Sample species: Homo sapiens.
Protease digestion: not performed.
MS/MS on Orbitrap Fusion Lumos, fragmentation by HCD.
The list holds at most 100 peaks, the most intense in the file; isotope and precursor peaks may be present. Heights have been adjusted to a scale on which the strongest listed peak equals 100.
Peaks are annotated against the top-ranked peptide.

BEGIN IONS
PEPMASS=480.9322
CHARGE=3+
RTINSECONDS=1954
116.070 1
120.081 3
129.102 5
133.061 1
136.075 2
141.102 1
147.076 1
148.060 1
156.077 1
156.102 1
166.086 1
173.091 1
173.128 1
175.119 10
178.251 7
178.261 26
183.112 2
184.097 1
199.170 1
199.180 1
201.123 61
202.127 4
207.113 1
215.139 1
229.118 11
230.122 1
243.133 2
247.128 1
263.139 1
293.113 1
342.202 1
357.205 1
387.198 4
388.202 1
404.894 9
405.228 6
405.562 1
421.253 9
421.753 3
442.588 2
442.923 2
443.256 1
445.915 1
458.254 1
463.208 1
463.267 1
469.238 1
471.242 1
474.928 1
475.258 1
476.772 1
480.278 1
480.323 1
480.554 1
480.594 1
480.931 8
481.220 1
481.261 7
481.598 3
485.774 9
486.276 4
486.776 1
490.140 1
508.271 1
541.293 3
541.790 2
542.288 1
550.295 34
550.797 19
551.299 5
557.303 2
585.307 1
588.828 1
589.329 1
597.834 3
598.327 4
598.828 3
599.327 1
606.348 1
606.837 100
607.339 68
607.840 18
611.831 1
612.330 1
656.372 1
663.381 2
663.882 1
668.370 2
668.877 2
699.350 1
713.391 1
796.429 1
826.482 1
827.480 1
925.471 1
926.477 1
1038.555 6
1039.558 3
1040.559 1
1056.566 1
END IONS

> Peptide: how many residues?
12 amino acid residues.

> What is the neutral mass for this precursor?
First m/z − 1.00728, then × 3: 1439.775 Da.

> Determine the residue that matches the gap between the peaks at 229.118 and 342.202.
The observed gap, 113.084, agrees with the residue mass of leucine or isoleucine (L/I), 113.084.

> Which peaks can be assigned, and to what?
{"175.119": "y1 +R", "387.198": "y3 +PD", "557.303": "y5 +AV", "357.205": "y6++ +R", "421.253": "y7++ +K", "485.774": "y8++ +E", "550.295": "y9++ +E", "606.837": "y10++ +L", "404.894": "y10+++", "663.381": "y11++ +I", "442.588": "y11+++", "229.118": "b2 +DI", "342.202": "b3 +L", "471.242": "b4 +E", "469.238": "y4-NH3", "476.772": "y8-H2O++", "541.293": "y9-H2O++", "597.834": "y10-H2O++", "598.327": "y10-NH3++", "201.123": "a2", "474.928": "prec-H2O+++", "475.258": "prec-NH3+++", "480.931": "prec+++", "215.139": "internal LE-CO", "243.133": "internal LE", "202.127": "a2 iso1", "230.122": "b2 iso1", "388.202": "y3 iso1", "405.228": "y10+++ iso1", "405.562": "y10+++ iso2", "421.753": "y7++ iso1", "442.923": "y11+++ iso1", "443.256": "y11+++ iso2", "481.261": "prec+++ iso1", "481.598": "prec+++ iso2", "486.276": "y8++ iso1", "486.776": "y8++ iso2", "541.790": "y9-H2O++ iso1", "542.288": "y9-H2O++ iso2", "550.797": "y9++ iso1", "551.299": "y9++ iso2", "598.828": "y10-NH3++ iso1", "599.327": "y10-NH3++ iso2", "607.339": "y10++ iso1", "607.840": "y10++ iso2", "663.882": "y11++ iso1"}

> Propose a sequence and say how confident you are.
  DILEEKRAVPDR (confident, 99%)